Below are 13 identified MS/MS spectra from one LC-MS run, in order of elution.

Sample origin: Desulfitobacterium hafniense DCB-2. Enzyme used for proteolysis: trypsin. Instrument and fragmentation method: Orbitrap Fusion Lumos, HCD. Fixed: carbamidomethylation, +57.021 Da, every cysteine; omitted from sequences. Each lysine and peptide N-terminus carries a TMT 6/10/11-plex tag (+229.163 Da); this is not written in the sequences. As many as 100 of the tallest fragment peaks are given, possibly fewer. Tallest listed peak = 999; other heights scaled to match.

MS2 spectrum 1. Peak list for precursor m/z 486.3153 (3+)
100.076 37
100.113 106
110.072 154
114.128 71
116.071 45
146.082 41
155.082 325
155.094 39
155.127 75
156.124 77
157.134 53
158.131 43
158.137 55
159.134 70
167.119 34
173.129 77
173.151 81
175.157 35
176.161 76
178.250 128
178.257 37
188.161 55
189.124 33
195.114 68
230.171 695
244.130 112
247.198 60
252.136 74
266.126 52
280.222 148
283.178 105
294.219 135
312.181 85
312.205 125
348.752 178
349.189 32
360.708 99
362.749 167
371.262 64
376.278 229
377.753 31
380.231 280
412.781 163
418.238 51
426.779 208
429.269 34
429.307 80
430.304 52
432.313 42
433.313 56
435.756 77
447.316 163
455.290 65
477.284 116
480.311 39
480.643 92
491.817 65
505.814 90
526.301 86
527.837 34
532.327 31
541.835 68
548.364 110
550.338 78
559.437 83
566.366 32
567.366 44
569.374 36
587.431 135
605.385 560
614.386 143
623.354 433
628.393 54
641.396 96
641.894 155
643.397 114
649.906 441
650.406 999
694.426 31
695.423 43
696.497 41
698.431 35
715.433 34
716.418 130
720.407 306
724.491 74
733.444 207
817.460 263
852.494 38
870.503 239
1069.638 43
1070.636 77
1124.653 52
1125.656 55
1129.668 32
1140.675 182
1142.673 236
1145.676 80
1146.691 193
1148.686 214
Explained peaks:
| m/z | ion |
|---|---|
| 376.278 | y(1) |
| 447.316 | y(2) |
| 548.364 | y(3) |
| 605.385 | y(4) |
| 733.444 | y(5) |
| 870.503 | y(6) |
| 435.756 | y(6)^2 |
| 587.431 | b(1) |
| 294.219 | b(1)^2 |
| 724.491 | b(2) |
| 362.749 | b(2)^2 |
| 426.779 | b(3)^2 |
| 455.290 | b(4)^2 |
| 505.814 | b(5)^2 |
| 429.307 | y(2)-H2O |
| 715.433 | y(5)-H2O |
| 716.418 | y(5)-NH3 |
| 852.494 | y(6)-H2O |
| 532.327 | b(6)-H2O^2 |
| 559.437 | a(1) |
| 696.497 | a(2) |
| 480.311 | parent-H2O^3 |
| 480.643 | parent-NH3^3 |
| 110.072 | H immonium |
| 230.171 | cleaved tag |
First choice: KHQGTAK
Certainty: 99%
Chemical formula: C56[13C]12H116N15[15N]3O16 | Calculated monoisotopic mass: 1455.9130 Da | Mass error: +7.6 ppm | Share of listed intensity explained: 32%

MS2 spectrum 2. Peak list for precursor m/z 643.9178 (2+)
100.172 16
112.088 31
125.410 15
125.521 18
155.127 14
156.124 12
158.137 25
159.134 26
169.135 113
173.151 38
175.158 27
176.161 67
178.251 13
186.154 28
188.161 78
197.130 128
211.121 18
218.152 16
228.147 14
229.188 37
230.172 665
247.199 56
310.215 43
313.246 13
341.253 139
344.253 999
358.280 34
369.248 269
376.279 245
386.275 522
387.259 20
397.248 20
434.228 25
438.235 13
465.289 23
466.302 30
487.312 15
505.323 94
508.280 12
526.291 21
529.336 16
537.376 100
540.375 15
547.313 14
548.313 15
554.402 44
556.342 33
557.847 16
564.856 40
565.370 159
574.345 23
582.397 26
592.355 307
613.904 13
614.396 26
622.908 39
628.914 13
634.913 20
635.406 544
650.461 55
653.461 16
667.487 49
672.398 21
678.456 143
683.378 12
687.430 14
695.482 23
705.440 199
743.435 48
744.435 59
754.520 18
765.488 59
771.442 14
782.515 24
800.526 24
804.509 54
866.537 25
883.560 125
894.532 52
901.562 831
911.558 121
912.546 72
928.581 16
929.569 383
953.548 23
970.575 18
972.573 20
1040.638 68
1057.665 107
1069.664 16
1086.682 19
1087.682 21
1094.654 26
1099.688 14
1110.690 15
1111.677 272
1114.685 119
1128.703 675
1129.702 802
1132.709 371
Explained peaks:
| m/z | ion |
|---|---|
| 376.279 | y(1) |
| 505.323 | y(2) |
| 592.355 | y(3) |
| 705.440 | y(4) |
| 804.509 | y(5) |
| 901.562 | y(6) |
| 386.275 | b(1) |
| 582.397 | b(3) |
| 695.482 | b(4) |
| 782.515 | b(5) |
| 911.558 | b(6) |
| 487.312 | y(2)-H2O |
| 574.345 | y(3)-H2O |
| 687.430 | y(4)-H2O |
| 883.560 | y(6)-H2O |
| 466.302 | b(2)-NH3 |
| 565.370 | b(3)-NH3 |
| 678.456 | b(4)-NH3 |
| 765.488 | b(5)-NH3 |
| 894.532 | b(6)-NH3 |
| 358.280 | a(1) |
| 554.402 | a(3) |
| 667.487 | a(4) |
| 754.520 | a(5) |
| 634.913 | parent-H2O^2 |
| 635.406 | parent-NH3^2 |
| 310.215 | PVI internal |
| 397.248 | PVIS internal |
| 526.291 | PVISE internal |
| 112.088 | R-NH3 immonium |
| 230.172 | cleaved tag |
First choice: RPVISEK
Certainty: 99%
Chemical formula: C52[13C]8H105N13[15N]2O15 | Calculated monoisotopic mass: 1285.8124 Da | Mass error: +6.7 ppm | Share of listed intensity explained: 43%

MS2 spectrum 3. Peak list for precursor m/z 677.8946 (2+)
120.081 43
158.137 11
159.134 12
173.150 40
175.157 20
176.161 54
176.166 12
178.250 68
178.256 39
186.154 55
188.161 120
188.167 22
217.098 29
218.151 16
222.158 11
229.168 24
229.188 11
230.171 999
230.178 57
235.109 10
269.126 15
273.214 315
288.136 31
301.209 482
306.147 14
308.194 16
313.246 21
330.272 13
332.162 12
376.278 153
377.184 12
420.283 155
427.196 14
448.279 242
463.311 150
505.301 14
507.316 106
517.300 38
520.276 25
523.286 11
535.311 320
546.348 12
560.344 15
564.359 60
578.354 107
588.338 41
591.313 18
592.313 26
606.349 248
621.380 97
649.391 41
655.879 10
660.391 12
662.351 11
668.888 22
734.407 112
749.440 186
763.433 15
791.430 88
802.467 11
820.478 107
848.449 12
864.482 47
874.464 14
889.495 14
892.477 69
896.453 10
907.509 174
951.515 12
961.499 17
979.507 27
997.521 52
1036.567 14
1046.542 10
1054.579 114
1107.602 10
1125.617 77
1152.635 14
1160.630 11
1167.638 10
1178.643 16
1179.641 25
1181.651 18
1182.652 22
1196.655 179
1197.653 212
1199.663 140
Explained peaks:
| m/z | ion |
|---|---|
| 376.278 | y(1) |
| 463.311 | y(2) |
| 564.359 | y(3) |
| 621.380 | y(4) |
| 749.440 | y(6) |
| 820.478 | y(7) |
| 907.509 | y(8) |
| 1054.579 | y(9) |
| 301.209 | b(1) |
| 448.279 | b(2) |
| 535.311 | b(3) |
| 606.349 | b(4) |
| 734.407 | b(6) |
| 791.430 | b(7) |
| 892.477 | b(8) |
| 979.507 | b(9) |
| 546.348 | y(3)-H2O |
| 660.391 | y(5)-H2O |
| 802.467 | y(7)-H2O |
| 889.495 | y(8)-H2O |
| 1036.567 | y(9)-H2O |
| 517.300 | b(3)-H2O |
| 588.338 | b(4)-H2O |
| 874.464 | b(8)-H2O |
| 961.499 | b(9)-H2O |
| 273.214 | a(1) |
| 420.283 | a(2) |
| 507.316 | a(3) |
| 578.354 | a(4) |
| 763.433 | a(7) |
| 864.482 | a(8) |
| 951.515 | a(9) |
| 668.888 | parent-H2O^2 |
| 217.098 | FS-H2O internal |
| 235.109 | FS internal |
| 288.136 | FSA-H2O internal |
| 306.147 | FSA internal |
| 377.184 | FSAA internal |
| 120.081 | F immonium |
| 230.171 | cleaved tag |
First choice: AFSAAGGTSK
Certainty: 99%
Chemical formula: C54[13C]8H101N13[15N]2O18 | Calculated monoisotopic mass: 1353.7658 Da | Mass error: +6.5 ppm | Share of listed intensity explained: 74%

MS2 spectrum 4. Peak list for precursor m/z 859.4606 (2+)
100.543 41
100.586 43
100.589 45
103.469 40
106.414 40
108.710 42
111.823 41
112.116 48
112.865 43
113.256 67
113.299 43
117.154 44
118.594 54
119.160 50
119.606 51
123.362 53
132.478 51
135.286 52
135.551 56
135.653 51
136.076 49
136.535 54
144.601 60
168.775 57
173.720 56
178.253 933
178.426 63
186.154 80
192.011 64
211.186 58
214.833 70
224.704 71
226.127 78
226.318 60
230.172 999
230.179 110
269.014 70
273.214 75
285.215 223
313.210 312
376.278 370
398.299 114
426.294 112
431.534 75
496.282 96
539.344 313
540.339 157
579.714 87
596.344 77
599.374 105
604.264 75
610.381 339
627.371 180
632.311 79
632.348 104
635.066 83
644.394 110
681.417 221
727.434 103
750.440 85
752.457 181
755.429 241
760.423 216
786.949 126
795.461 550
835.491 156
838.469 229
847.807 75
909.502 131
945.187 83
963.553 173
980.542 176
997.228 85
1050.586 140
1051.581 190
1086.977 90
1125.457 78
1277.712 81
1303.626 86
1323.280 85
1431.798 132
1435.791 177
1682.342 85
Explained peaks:
| m/z | ion |
|---|---|
| 376.278 | y(1) |
| 539.344 | y(2) |
| 610.381 | y(3) |
| 681.417 | y(4) |
| 752.457 | y(5) |
| 835.491 | y(6)-CH4SO |
| 963.553 | y(7)-CH4SO |
| 1050.586 | y(8)-CH4SO |
| 1277.712 | y(10)-CH4SO |
| 426.294 | b(2)-CH4SO |
| 540.339 | b(3)-CH4SO |
| 627.371 | b(4)-CH4SO |
| 755.429 | b(5)-CH4SO |
| 136.076 | Y immonium |
| 230.172 | cleaved tag |
First choice: M[Oxidation]LNSQM[Oxidation]AAAYK
Certainty: 90%
Chemical formula: C68[13C]8H126N16[15N]2O22S2 | Calculated monoisotopic mass: 1716.8945 Da | Mass error: +7.1 ppm | Share of listed intensity explained: 34%

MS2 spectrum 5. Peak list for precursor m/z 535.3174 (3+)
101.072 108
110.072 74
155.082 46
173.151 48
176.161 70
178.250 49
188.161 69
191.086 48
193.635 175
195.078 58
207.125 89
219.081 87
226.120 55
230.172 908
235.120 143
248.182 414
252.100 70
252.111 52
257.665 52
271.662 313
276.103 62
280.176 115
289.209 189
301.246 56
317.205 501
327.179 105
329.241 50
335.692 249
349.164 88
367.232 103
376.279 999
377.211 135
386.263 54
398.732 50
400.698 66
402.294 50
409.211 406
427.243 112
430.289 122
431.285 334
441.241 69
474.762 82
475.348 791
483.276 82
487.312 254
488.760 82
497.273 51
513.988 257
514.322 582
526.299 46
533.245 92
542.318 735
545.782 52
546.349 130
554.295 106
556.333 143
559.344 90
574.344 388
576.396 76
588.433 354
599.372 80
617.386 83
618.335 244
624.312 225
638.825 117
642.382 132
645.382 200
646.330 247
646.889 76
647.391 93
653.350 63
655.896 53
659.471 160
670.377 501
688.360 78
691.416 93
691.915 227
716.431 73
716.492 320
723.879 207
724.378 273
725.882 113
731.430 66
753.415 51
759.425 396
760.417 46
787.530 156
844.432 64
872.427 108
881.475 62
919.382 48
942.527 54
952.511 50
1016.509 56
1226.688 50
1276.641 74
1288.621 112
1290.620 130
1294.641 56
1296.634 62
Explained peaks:
| m/z | ion |
|---|---|
| 376.279 | y(1) |
| 475.348 | y(2) |
| 588.433 | y(3) |
| 659.471 | y(4) |
| 716.492 | y(5) |
| 787.530 | y(6) |
| 317.205 | b(1) |
| 542.318 | b(3) |
| 670.377 | b(4) |
| 1016.509 | b(8) |
| 653.350 | b(4)-NH3 |
| 753.415 | b(5)-CH4SO |
| 881.475 | b(7)-CH4SO |
| 952.511 | b(8)-CH4SO |
| 289.209 | a(1) |
| 386.263 | a(2) |
| 514.322 | a(3) |
| 642.382 | a(4) |
| 513.988 | parent-CH4SO^3 |
| 276.103 | M[Oxidation]AG internal |
| 101.072 | Q immonium |
| 230.172 | cleaved tag |
First choice: SPQQM[Oxidation]AGALVK
Certainty: 99%
Chemical formula: C64[13C]8H124N16[15N]2O20S | Calculated monoisotopic mass: 1602.9169 Da | Mass error: +8.4 ppm | Share of listed intensity explained: 43%

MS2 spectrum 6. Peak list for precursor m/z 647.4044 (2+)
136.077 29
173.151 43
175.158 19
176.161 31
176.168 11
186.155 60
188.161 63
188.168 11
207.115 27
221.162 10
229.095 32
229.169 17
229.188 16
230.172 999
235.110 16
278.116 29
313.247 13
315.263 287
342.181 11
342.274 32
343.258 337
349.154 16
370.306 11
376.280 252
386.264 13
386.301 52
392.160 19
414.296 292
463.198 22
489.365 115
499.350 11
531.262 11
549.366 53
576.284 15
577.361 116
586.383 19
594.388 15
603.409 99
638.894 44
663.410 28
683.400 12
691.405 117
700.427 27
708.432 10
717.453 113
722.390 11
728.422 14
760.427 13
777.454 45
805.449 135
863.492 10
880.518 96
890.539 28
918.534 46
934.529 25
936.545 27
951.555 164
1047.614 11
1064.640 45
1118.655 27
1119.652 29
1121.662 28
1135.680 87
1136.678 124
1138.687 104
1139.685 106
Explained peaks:
| m/z | ion |
|---|---|
| 376.280 | y(1) |
| 489.365 | y(2) |
| 603.409 | y(3) |
| 717.453 | y(4) |
| 880.518 | y(5) |
| 951.555 | y(6) |
| 343.258 | b(1) |
| 414.296 | b(2) |
| 577.361 | b(3) |
| 691.405 | b(4) |
| 805.449 | b(5) |
| 918.534 | b(6) |
| 586.383 | y(3)-NH3 |
| 700.427 | y(4)-NH3 |
| 863.492 | y(5)-NH3 |
| 934.529 | y(6)-NH3 |
| 315.263 | a(1) |
| 386.301 | a(2) |
| 549.366 | a(3) |
| 663.410 | a(4) |
| 777.454 | a(5) |
| 890.539 | a(6) |
| 638.894 | parent-NH3^2 |
| 207.115 | AY-CO internal |
| 229.095 | NN internal |
| 235.110 | AY internal |
| 278.116 | YN internal |
| 342.181 | NNL internal |
| 349.154 | AYN internal |
| 392.160 | YNN internal |
| 463.198 | AYNN internal |
| 136.077 | Y immonium |
| 230.172 | cleaved tag |
First choice: IAYNNLK
Certainty: 99%
Chemical formula: C54[13C]8H102N12[15N]2O15 | Calculated monoisotopic mass: 1292.7858 Da | Mass error: +6.5 ppm | Share of listed intensity explained: 78%

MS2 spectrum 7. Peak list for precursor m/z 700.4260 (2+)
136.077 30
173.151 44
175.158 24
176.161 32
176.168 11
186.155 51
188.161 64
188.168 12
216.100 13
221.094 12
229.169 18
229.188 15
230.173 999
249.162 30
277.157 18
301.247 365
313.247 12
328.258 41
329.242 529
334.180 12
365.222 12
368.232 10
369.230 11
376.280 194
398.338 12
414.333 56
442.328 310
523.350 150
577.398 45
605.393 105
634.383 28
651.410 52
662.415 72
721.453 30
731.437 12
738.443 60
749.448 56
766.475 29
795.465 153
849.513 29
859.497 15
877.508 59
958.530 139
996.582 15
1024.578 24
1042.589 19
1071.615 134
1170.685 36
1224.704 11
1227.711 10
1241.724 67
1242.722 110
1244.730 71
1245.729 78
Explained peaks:
| m/z | ion |
|---|---|
| 376.280 | y(1) |
| 523.350 | y(2) |
| 651.410 | y(3) |
| 738.443 | y(4) |
| 795.465 | y(5) |
| 958.530 | y(6) |
| 1071.615 | y(7) |
| 329.242 | b(1) |
| 442.328 | b(2) |
| 605.393 | b(3) |
| 662.415 | b(4) |
| 749.448 | b(5) |
| 877.508 | b(6) |
| 1024.578 | b(7) |
| 634.383 | y(3)-NH3 |
| 731.437 | b(5)-H2O |
| 859.497 | b(6)-H2O |
| 301.247 | a(1) |
| 414.333 | a(2) |
| 577.398 | a(3) |
| 721.453 | a(5) |
| 849.513 | a(6) |
| 996.582 | a(7) |
| 216.100 | SQ internal |
| 221.094 | YG internal |
| 249.162 | LY-CO internal |
| 277.157 | LY internal |
| 334.180 | LYG internal |
| 136.077 | Y immonium |
| 230.173 | cleaved tag |
First choice: VLYGSQFK
Certainty: 99%
Chemical formula: C61[13C]8H108N12[15N]2O16 | Calculated monoisotopic mass: 1398.8277 Da | Mass error: +7.0 ppm | Share of listed intensity explained: 82%

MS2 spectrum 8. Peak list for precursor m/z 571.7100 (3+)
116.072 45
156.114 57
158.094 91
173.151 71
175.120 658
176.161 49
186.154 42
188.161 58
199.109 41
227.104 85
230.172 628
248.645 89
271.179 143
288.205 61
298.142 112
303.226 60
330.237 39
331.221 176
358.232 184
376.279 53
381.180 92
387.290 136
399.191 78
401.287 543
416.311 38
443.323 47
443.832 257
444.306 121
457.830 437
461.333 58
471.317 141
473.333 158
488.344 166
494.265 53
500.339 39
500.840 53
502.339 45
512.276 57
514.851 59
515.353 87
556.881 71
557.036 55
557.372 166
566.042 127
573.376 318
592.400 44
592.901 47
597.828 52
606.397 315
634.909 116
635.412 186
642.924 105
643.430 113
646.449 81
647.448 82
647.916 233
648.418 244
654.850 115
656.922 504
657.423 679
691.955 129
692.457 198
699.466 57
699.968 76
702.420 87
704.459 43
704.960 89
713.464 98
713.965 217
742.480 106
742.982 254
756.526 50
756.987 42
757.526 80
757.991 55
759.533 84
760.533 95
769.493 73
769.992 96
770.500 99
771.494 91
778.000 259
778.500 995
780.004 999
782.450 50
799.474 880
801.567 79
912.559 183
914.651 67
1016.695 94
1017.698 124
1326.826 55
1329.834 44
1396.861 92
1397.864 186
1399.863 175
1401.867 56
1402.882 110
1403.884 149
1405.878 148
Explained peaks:
| m/z | ion |
|---|---|
| 175.120 | y(1) |
| 288.205 | y(2) |
| 401.287 | y(3) |
| 502.339 | y(4) |
| 573.376 | y(5) |
| 702.420 | y(6) |
| 799.474 | y(7) |
| 912.559 | y(8) |
| 635.412 | y(9)^2 |
| 691.955 | y(10)^2 |
| 331.221 | b(1) |
| 444.306 | b(2) |
| 801.567 | b(3) |
| 914.651 | b(4) |
| 457.830 | b(4)^2 |
| 606.397 | b(7)^2 |
| 656.922 | b(8)^2 |
| 713.464 | b(9)^2 |
| 158.094 | y(1)-NH3 |
| 271.179 | y(2)-NH3 |
| 782.450 | y(7)-NH3 |
| 647.916 | b(8)-H2O^2 |
| 704.459 | b(9)-H2O^2 |
| 303.226 | a(1) |
| 416.311 | a(2) |
| 298.142 | PEA internal |
| 399.191 | PEAT internal |
| 512.276 | PEATI internal |
| 230.172 | cleaved tag |
| 648.418 | b(8)-H2O^2 13C |
| 657.423 | b(8)^2 13C |
| 692.457 | y(10)^2 13C |
First choice: TLKIPEATIIR
Certainty: 99%
Chemical formula: C73[13C]8H143N17[15N]2O20 | Calculated monoisotopic mass: 1712.0966 Da | Mass error: +6.8 ppm | Share of listed intensity explained: 47%

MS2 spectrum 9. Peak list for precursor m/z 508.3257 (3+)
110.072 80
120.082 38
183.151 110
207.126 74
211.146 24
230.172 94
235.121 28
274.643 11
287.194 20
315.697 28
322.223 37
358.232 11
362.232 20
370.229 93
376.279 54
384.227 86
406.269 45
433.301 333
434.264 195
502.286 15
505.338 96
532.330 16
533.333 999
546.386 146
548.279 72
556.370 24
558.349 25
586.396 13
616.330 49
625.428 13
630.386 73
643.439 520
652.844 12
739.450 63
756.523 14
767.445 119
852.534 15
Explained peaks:
| m/z | ion |
|---|---|
| 376.279 | y(1) |
| 433.301 | y(2) |
| 546.386 | y(3) |
| 643.439 | y(4) |
| 322.223 | y(4)^2 |
| 756.523 | y(5) |
| 287.194 | b(1) |
| 434.264 | b(2) |
| 533.333 | b(3) |
| 630.386 | b(4) |
| 767.445 | b(5) |
| 384.227 | b(5)^2 |
| 625.428 | y(4)-H2O |
| 406.269 | a(2) |
| 505.338 | a(3) |
| 739.450 | a(5) |
| 183.151 | IP-CO internal |
| 207.126 | PH-CO internal |
| 211.146 | IP internal |
| 235.121 | PH internal |
| 110.072 | H immonium |
| 120.082 | F immonium |
| 230.172 | cleaved tag |
First choice: GFVPHIPIGK
Certainty: 99%
Chemical formula: C68[13C]8H121N15[15N]2O15 | Calculated monoisotopic mass: 1521.9437 Da | Mass error: +7.6 ppm | Share of listed intensity explained: 89%

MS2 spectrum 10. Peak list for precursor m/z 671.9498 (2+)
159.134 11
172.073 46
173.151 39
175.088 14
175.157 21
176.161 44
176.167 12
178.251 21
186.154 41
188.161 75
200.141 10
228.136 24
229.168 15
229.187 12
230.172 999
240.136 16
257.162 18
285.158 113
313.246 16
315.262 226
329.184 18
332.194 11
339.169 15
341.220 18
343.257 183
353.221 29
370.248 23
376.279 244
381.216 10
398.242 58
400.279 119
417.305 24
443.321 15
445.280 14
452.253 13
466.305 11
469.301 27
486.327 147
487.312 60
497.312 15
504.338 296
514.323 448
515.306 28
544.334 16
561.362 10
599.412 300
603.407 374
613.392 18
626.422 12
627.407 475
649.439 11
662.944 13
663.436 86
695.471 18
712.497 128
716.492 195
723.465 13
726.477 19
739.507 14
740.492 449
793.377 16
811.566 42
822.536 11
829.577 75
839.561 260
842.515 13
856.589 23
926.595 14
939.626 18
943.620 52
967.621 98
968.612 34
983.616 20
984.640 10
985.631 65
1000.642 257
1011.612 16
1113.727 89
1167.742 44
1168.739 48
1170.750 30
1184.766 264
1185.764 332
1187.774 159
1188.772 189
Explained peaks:
| m/z | ion |
|---|---|
| 376.279 | y(1) |
| 504.338 | y(2) |
| 603.407 | y(3) |
| 716.492 | y(4) |
| 829.577 | y(5) |
| 943.620 | y(6) |
| 1000.642 | y(7) |
| 343.257 | b(1) |
| 400.279 | b(2) |
| 514.323 | b(3) |
| 627.407 | b(4) |
| 740.492 | b(5) |
| 839.561 | b(6) |
| 967.621 | b(7) |
| 487.312 | y(2)-NH3 |
| 926.595 | y(6)-NH3 |
| 983.616 | y(7)-NH3 |
| 723.465 | b(5)-NH3 |
| 822.536 | b(6)-NH3 |
| 315.262 | a(1) |
| 486.327 | a(3) |
| 599.412 | a(4) |
| 712.497 | a(5) |
| 811.566 | a(6) |
| 939.626 | a(7) |
| 662.944 | parent-H2O^2 |
| 663.436 | parent-NH3^2 |
| 172.073 | GN internal |
| 200.141 | NL-CO internal |
| 228.136 | NL internal |
| 285.158 | GNL internal |
| 341.220 | NLI internal |
| 398.242 | GNLI internal |
| 230.172 | cleaved tag |
First choice: IGNLIVQK
Certainty: 99%
Chemical formula: C56[13C]8H113N13[15N]2O15 | Calculated monoisotopic mass: 1341.8750 Da | Mass error: +7.5 ppm | Share of listed intensity explained: 74%

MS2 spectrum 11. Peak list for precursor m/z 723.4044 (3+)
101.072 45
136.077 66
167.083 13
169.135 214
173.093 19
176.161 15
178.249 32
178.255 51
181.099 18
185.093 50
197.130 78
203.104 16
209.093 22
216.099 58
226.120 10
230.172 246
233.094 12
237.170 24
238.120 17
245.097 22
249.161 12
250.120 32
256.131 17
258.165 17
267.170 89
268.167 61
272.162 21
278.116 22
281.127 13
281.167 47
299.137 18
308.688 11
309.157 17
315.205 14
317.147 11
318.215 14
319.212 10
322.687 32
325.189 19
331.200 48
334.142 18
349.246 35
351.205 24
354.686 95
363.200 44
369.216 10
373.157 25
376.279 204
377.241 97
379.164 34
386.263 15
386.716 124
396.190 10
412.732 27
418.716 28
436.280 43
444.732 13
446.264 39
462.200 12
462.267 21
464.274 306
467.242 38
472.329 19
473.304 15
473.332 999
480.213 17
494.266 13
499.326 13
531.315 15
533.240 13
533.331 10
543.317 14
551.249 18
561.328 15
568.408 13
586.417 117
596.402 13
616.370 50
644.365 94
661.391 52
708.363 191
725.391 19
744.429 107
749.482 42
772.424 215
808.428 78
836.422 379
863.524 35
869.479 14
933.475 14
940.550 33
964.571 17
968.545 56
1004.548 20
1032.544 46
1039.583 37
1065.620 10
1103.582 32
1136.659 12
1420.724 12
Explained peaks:
| m/z | ion |
|---|---|
| 376.279 | y(1) |
| 473.332 | y(2) |
| 237.170 | y(2)^2 |
| 586.417 | y(3) |
| 749.482 | y(4) |
| 863.524 | y(5) |
| 964.571 | y(6) |
| 1065.620 | y(7) |
| 1136.659 | y(8) |
| 377.241 | b(1) |
| 464.274 | b(2) |
| 561.328 | b(3) |
| 708.363 | b(4) |
| 836.422 | b(5) |
| 933.475 | b(6) |
| 1032.544 | b(7) |
| 1103.582 | b(8) |
| 568.408 | y(3)-H2O |
| 446.264 | b(2)-H2O |
| 543.317 | b(3)-H2O |
| 644.365 | b(4)-CH4SO |
| 772.424 | b(5)-CH4SO |
| 869.479 | b(6)-CH4SO |
| 968.545 | b(7)-CH4SO |
| 1039.583 | b(8)-CH4SO |
| 349.246 | a(1) |
| 436.280 | a(2) |
| 533.331 | a(3) |
| 808.428 | a(5) |
| 1004.548 | a(7) |
| 167.083 | SP-H2O internal |
| 169.135 | PV-CO internal |
| 173.093 | AT internal |
| 185.093 | SP internal |
| 197.130 | PV internal |
| 203.104 | TT internal |
| 216.099 | TN internal |
| 226.120 | QP internal |
| 245.097 | PM[Oxidation] internal |
| 250.120 | NY-CO internal |
| 268.167 | PVA internal |
| 272.162 | VAT internal |
| 278.116 | NY internal |
| 299.137 | TTN-H2O internal |
| 317.147 | TTN internal |
| 325.189 | QPV internal |
| 369.216 | PVAT internal |
| 373.157 | PM[Oxidation]Q internal |
| 379.164 | TNY internal |
| 480.213 | TTNY internal |
| 101.072 | Q immonium |
| 136.077 | Y immonium |
| 230.172 | cleaved tag |
First choice: FSPM[Oxidation]QPVATTNYLPK
Certainty: 99%
Chemical formula: C94[13C]8H160N20[15N]2O27S | Calculated monoisotopic mass: 2167.1753 Da | Mass error: +7.4 ppm | Share of listed intensity explained: 76%

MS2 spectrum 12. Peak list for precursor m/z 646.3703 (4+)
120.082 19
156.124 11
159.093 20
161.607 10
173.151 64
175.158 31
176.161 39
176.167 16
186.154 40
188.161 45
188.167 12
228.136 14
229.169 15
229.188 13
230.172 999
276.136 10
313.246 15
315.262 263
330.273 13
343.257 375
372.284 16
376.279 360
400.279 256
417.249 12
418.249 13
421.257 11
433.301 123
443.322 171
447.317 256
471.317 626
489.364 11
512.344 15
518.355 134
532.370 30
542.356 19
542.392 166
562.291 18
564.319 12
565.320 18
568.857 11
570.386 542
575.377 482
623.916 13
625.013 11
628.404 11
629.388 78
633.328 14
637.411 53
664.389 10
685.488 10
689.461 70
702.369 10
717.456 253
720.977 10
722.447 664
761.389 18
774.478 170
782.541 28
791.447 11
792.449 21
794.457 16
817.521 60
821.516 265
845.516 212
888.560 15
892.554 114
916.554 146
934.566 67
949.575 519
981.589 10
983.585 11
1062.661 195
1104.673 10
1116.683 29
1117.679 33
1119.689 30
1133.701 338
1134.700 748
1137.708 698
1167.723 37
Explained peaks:
| m/z | ion |
|---|---|
| 376.279 | y(1) |
| 489.364 | y(2) |
| 685.488 | y(4) |
| 782.541 | y(5) |
| 720.977 | y(9)^2 |
| 562.291 | b(4) |
| 633.328 | b(5) |
| 761.389 | b(6) |
| 120.082 | F immonium |
| 230.172 | cleaved tag |
First choice: M[Oxidation]AGGAQM[Oxidation]FSFPGKPPVLK
Certainty: 90%
Chemical formula: C110[13C]12H195N24[15N]3O29S2 | Calculated monoisotopic mass: 2581.4369 Da | Mass error: +5.9 ppm | Share of listed intensity explained: 14%
Probably mixed in: LGAVFGAAK, 2+, precursor 646.42. Ions: b(2) 400.279, y(2) 447.317, b(3) 471.317, y(3) 518.355, b(4) 570.386, y(4) 575.377, b(5) 717.456, y(5) 722.447, b(6) 774.478, y(6) 821.516, b(7) 845.516, y(7) 892.554, b(8) 916.554, y(8) 949.575

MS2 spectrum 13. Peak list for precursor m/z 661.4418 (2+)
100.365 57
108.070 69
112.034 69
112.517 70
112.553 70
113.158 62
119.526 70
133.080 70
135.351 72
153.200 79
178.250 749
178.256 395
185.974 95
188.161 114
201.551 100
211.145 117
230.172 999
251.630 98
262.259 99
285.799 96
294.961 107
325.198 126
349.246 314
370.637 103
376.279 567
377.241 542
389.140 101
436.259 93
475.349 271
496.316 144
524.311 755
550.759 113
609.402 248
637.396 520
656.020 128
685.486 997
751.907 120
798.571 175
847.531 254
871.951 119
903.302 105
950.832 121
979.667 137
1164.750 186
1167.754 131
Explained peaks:
| m/z | ion |
|---|---|
| 376.279 | y(1) |
| 475.349 | y(2) |
| 685.486 | y(4) |
| 798.571 | y(5) |
| 377.241 | b(1) |
| 524.311 | b(2) |
| 637.396 | b(3) |
| 847.531 | b(5) |
| 349.246 | a(1) |
| 496.316 | a(2) |
| 609.402 | a(3) |
| 211.145 | LP internal |
| 230.172 | cleaved tag |
First choice: FFLPLVK
Certainty: 95%
Chemical formula: C62[13C]8H110N10[15N]2O12 | Calculated monoisotopic mass: 1320.8575 Da | Mass error: +8.7 ppm | Share of listed intensity explained: 59%